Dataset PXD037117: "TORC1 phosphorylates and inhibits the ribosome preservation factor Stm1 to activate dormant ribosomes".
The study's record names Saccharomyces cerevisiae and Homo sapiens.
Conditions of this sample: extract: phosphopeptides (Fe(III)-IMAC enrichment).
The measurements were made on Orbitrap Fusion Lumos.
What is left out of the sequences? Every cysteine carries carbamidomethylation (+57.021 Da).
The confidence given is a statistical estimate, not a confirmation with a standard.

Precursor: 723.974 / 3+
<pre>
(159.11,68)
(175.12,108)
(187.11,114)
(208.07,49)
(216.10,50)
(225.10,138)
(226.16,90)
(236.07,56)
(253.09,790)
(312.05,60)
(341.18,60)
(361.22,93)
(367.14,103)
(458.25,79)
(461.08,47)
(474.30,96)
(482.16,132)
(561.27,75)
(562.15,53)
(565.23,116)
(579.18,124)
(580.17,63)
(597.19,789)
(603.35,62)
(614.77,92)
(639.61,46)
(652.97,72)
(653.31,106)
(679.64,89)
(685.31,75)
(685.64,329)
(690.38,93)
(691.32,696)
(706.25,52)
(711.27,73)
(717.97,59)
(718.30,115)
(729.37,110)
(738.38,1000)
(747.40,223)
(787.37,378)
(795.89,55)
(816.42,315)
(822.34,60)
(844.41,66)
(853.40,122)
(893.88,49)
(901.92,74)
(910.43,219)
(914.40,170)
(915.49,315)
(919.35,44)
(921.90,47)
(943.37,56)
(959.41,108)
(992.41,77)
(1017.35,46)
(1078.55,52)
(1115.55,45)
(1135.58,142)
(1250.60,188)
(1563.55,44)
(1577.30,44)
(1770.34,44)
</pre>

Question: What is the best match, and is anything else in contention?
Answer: DHNDDPKDGYVS[+79.9663]GSEISVR (98%)

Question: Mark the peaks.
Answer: 159.11 [int(SV-28)] | 175.12 [y1] | 187.11 [int(SV)] | 225.10 [a2] | 226.16 [int(PK)] | 253.09 [b2] | 341.18 [int(DPK)] | 361.22 [y3] | 367.14 [b3] | 458.25 [y9-98^2] | 474.30 [y4] | 482.16 [b4] | 561.27 [int(PKDGY)] | 579.18 [b5-18] | 580.17 [b5-17] | 597.19 [b5] | 603.35 [y5] | 690.38 [y6] | 691.32 [parent-98^3] | 717.97 [parent-18^3] | 718.30 [parent-17^3] | 738.38 [y14-98^2] | 747.40 [y7] | 787.37 [y14^2] | 795.89 [y15-98^2] | 816.42 [y8-98] | 822.34 [b7] | 853.40 [y16-98^2] | 893.88 [y16-17^2] | 910.43 [y17-98^2] | 914.40 [y8] | 915.49 [y9-98] | 959.41 [y17^2] | 1078.55 [y10-98] | 1135.58 [y11-98] | 1250.60 [y12-98]

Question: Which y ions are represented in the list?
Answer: y1, y3, y4, y5, y6, y7, y8, y14 and y17.

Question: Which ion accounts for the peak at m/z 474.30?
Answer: The ion y4 gives the peak at m/z 474.30; it corresponds to the last 4 residues (ISVR), charge 1+.

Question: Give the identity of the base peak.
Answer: mz=738.38; ion=y14-98^2; description=the last 14 residues (PKDGYVSGSEISVR), charge 2+ after loss of phosphoric acid